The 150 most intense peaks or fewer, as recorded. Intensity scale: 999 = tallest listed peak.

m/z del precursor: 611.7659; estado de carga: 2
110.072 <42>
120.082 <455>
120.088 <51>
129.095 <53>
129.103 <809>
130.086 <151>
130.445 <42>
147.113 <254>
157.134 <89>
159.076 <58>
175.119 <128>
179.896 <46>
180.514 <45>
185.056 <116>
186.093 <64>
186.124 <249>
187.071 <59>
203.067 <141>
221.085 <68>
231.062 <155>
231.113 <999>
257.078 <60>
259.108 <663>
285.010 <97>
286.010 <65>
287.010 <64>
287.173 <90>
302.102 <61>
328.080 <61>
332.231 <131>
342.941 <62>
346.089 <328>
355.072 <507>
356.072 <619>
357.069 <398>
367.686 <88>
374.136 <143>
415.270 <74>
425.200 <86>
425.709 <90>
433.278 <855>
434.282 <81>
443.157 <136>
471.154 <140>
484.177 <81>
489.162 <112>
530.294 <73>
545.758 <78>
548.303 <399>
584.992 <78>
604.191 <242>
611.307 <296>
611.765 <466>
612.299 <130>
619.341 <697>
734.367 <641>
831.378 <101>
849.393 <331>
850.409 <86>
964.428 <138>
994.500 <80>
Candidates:
1. [-17.0265]-QFDDDADTGKK (99%)
Calculated monoisotopic mass: 1221.5150 Da
Precursor error: +1.9 ppm
Explained intensity: 71%
Protein: Zinc finger HIT domain-containing protein 1 (ZNHIT1, O43257)
Organism: Homo sapiens
Order not shown by the fragments: Q1-F2, G9-K10
Ion assignments: a2 231.11, y4 433.28, y1-H2O 129.10, y6 619.34, b2 259.11, y7 734.37, parent^2 611.77, F immonium 120.08, y5 548.30, y8 849.39, internal DDD 346.09, y1 147.11, internal GK 186.12, b5 604.19, internal DD 231.06, y1-NH3 130.09, b3 374.14, internal DD-CO 203.07, b4-H2O 471.15, y9 964.43, y3 332.23, b4 489.16, y8-H2O 831.38, internal TGK 287.17, y7^2 367.69, y8^2 425.20, y4 13C 434.28, y4-H2O 415.27, y5-H2O 530.29, internal DA 187.07, internal TG 159.08

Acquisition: organism=Homo sapiens. The spectra were recorded with HCD fragmentation.